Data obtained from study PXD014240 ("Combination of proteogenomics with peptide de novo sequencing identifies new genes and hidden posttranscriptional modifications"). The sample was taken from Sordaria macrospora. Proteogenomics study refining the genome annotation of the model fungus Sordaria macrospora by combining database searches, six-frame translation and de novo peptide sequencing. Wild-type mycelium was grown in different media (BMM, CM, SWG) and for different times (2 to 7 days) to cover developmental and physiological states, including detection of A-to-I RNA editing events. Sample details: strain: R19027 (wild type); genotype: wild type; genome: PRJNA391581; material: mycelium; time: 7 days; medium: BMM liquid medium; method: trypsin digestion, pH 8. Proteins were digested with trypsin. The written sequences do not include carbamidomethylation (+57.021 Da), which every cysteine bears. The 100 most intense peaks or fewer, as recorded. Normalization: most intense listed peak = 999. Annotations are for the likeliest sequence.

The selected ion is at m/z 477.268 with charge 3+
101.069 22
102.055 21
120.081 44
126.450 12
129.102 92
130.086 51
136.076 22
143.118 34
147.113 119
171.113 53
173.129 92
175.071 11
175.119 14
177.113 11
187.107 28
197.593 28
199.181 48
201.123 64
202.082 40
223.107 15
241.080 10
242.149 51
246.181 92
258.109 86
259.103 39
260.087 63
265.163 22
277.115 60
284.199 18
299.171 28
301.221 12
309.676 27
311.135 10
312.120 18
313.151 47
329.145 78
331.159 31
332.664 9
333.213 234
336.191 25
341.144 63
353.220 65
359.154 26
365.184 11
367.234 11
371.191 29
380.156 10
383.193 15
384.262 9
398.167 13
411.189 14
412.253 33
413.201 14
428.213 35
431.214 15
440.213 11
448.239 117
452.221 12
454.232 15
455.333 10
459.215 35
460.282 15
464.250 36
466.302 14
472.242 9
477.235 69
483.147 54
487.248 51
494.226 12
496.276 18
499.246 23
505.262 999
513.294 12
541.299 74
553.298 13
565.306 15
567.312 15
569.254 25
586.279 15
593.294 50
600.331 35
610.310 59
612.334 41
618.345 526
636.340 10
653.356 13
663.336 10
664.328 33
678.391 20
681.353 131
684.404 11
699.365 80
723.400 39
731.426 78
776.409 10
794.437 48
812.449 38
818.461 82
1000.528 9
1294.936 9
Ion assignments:
| m/z | ion |
|---|---|
| 505.262 | y5 |
| 618.345 | y6 |
| 333.213 | y3 |
| 681.353 | b7-H2O |
| 147.113 | y1 |
| 448.239 | y4 |
| 246.181 | y2 |
| 173.129 | int SL-CO |
| 129.102 | y1-H2O |
| 258.109 | int QE |
| 818.461 | y8 |
| 699.365 | b7 |
| 329.145 | int QEA |
| 731.426 | y7 |
| 541.299 | b5 |
| 201.123 | int SL |
| 260.087 | int GN[Deamidated]S |
| 171.113 | b2 |
| 487.248 | y5-H2O |
| 242.149 | int LQ |
| 130.086 | y1-NH3 |
| 794.437 | b8-H2O |
| 612.334 | b6 |
| 812.449 | b8 |
| 600.331 | y6-H2O |
| 428.213 | int GLQE |
| 143.118 | a2 |
| 412.253 | b4 |
| 371.191 | int LQE |
| 299.171 | int GLQ |
| 187.107 | int SV |
| 309.676 | y6++ |
| 359.154 | int GN[Deamidated]SV |
| 101.069 | imm(Q) |
| 102.055 | imm(E) |
| 284.199 | b3 |
| 431.214 | y4-NH3 |
| 311.135 | int QEA-H2O |
| 384.262 | a4 |
| 1000.528 | y10-H2O |
Shortlist:
  LGLQEASLIGN[Deamidated]SVK | confident
Modifications: deamidation on N11
Elemental formula: C62H108N16O22
Monoisotopic mass: 1428.7824 Da
Source protein: Fucose-specific lectin (SMACR_08704, A0A8S8ZP26)
Order not shown by the fragments: L1-G2